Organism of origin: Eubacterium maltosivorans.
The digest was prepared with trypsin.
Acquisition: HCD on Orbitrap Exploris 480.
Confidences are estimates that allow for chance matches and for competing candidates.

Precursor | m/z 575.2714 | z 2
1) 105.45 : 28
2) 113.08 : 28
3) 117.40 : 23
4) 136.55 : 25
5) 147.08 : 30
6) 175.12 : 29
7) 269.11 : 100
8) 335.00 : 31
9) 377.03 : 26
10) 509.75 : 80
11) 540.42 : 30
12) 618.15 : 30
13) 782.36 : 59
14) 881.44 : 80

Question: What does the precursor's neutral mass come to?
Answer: 1148.528 Da; that is (m/z − 1.00728) times 2.

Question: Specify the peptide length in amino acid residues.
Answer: Peptide length = 9 residues.

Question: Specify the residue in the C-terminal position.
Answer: R, arginine.

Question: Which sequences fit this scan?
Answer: MHVEDIYSR (prob. 99%)

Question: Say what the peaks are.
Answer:
* 175.12 = y1
* 269.11 = b2
* 509.75 = y8²⁺
* 782.36 = y6
* 881.44 = y7

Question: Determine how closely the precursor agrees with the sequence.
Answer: Theoretical m/z = 575.2715, thus error = -0.2 ppm.

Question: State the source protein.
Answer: Branched-chain-amino-acid aminotransferase (CPZ25_012335, A0A4P9C935), residues 176 to 184.

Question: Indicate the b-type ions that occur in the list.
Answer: b2.

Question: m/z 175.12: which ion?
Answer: The identity of the m/z 175.12 peak is y1: the last residue (R), charge 1+.